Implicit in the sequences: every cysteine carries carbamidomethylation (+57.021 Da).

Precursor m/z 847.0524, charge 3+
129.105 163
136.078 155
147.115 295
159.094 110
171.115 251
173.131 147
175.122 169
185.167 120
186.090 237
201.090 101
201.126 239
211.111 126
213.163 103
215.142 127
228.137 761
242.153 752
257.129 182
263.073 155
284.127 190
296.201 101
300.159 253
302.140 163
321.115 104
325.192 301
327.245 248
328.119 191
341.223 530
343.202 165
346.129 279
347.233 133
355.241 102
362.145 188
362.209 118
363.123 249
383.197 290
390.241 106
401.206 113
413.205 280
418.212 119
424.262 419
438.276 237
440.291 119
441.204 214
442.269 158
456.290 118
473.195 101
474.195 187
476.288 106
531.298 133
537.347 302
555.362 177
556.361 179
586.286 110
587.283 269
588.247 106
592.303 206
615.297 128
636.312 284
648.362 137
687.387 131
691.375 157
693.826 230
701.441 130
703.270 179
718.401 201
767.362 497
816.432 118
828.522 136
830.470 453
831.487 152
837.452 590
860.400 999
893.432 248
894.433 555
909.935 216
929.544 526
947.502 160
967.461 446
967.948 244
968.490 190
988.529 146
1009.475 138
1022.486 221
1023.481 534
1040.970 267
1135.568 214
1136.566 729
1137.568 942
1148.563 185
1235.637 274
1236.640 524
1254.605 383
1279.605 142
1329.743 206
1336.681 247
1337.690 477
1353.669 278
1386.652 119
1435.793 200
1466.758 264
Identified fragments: {"175.122": "y1", "418.212": "y3", "531.298": "y4", "687.387": "y6", "816.432": "y7", "636.312": "y12^2+", "1386.652": "y13", "693.826": "y13^2+", "767.362": "y14^2+", "860.400": "y15^2+", "909.935": "y16^2+", "967.461": "y17^2+", "1040.970": "y18^2+", "346.129": "b3", "328.119": "b3-H2O", "441.204": "b4-H2O", "588.247": "b5-H2O", "703.270": "b6-H2O", "362.145": "int(M[+15.9949]DV)", "159.094": "Imm-W"}
ID: ETDIM[+15.9949]DVWFDSGSSHEGVLNER - 0.99
Theoretical neutral mass: 2538.0969 Da
Precursor mass error: +15.1 ppm
Backbone bonds with an ion: 13 of 21
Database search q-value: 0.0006
Taxon: Brochothrix thermosphacta
Precursor neutral mass: 2538.135 Da
Order not fixed by the main ion series: E1-D3, S11-H15, G17-V18, N20-E21

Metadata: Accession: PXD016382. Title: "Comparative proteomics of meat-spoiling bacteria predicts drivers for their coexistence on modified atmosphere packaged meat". The sample: material: bacterial cells; medium: meat simulation medium; time: exponential growth phase. Proteolytic enzyme: trypsin. Instrument: Q Exactive HF-X (fragmentation by HCD).